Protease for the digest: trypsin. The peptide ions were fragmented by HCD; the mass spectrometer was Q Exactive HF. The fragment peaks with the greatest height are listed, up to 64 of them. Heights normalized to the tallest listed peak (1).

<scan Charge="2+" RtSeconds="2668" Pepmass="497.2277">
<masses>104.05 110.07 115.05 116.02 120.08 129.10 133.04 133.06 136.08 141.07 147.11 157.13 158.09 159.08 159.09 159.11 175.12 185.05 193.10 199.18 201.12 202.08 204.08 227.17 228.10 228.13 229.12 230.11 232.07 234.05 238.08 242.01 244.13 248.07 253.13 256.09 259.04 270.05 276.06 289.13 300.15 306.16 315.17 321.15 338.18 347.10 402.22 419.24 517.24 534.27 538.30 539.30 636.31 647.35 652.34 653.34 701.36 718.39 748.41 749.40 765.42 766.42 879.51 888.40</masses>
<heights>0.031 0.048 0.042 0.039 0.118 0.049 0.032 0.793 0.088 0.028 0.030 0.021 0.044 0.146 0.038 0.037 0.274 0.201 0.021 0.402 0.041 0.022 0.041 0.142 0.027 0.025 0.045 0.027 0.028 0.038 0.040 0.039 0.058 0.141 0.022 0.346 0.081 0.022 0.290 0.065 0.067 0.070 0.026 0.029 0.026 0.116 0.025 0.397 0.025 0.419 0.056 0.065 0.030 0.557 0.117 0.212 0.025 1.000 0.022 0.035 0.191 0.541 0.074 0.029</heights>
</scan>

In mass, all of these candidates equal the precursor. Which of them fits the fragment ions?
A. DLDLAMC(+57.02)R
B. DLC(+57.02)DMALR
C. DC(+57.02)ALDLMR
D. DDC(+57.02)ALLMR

C, sequence DC(+57.02)ALDLMR. Ion types: b and y; matched: 2 for A, 2 for B, 8 for C and 3 for D.

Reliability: 99%
Ions assigned: 104.05: imm. M | 133.04: imm. C(cam) | 158.09: y1-NH3 | 175.12: y1 | 201.12: internal LD-CO | 204.08: internal C(+57.02)A-CO | 229.12: internal LD | 232.07: internal C(+57.02)A | 248.07: a2 | 276.06: b2 | 289.13: y2-NH3 | 300.15: internal ALD | 306.16: y2 | 347.10: b3 | 402.22: y3-NH3 | 419.24: y3 | 517.24: y4-NH3 | 534.27: y4 | 647.35: y5 | 701.36: y6-NH3 | 718.39: y6